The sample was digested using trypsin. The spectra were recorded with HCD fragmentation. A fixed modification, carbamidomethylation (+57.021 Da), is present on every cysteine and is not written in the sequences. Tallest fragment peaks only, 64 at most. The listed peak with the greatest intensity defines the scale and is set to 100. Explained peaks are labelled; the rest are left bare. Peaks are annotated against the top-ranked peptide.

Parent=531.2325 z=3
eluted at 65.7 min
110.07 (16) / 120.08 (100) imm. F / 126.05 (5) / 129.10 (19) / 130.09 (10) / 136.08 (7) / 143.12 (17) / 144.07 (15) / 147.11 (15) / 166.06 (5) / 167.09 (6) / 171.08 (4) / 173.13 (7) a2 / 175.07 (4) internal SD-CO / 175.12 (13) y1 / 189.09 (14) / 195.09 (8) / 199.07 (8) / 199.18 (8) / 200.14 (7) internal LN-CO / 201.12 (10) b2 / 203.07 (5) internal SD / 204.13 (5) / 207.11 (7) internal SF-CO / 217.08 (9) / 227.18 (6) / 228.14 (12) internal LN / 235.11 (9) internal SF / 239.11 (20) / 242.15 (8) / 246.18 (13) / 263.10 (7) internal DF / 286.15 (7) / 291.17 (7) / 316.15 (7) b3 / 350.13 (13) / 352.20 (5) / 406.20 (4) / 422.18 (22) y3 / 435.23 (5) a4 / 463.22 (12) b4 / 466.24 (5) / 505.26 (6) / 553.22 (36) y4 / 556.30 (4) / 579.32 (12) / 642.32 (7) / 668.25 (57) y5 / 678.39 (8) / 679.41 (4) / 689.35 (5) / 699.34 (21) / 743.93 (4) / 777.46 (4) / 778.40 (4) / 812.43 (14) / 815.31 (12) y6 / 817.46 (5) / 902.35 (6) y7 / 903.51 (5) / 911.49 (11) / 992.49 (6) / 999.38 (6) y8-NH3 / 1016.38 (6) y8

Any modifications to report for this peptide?
No modifications to list.

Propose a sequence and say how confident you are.
ISDFLNSFDMSCR, probability 0.99

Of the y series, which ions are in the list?
y1, y3, y4, y5, y6, y7 and y8.

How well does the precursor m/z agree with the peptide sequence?
Calc. m/z 531.2342, error -3.1 ppm.